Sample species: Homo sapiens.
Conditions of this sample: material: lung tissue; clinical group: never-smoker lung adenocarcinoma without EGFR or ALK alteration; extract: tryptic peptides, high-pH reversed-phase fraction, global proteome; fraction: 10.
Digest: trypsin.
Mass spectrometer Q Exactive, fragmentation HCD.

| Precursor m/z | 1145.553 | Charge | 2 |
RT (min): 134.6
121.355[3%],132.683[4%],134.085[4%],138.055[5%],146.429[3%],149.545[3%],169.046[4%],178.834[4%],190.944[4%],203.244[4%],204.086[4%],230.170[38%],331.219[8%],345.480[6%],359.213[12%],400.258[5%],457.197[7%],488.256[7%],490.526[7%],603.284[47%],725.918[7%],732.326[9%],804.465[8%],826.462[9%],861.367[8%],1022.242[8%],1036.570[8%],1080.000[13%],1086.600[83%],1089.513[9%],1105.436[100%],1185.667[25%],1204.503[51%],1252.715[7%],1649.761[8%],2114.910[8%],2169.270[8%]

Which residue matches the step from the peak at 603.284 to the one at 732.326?
Between the peaks lies a gap of 129.042, matching glutamate (E), for which the residue mass is 129.043.

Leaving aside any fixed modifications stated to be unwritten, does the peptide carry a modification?
Yes. Modification(s): a TMT 6/10/11-plex tag on the N-terminus and a TMT 6/10/11-plex tag on K13.

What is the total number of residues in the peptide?
A total of 16 residues.

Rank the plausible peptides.
(tmt)-EEDEEEDVPGQAK(tmt)DEL
ID confidence: 0.99

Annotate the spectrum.
230.170: cleaved tag
331.219: a(1)+
359.213: b(1)+
488.256: b(2)+
603.284: b(3)+
732.326: b(4)+
804.465: y(5)+
826.462: int. PGQAK(tmt)D
861.367: b(5)+
1080.000: b(15)++
1086.600: y(8)+
1105.436: b(7)+
1185.667: y(9)+
1204.503: b(8)+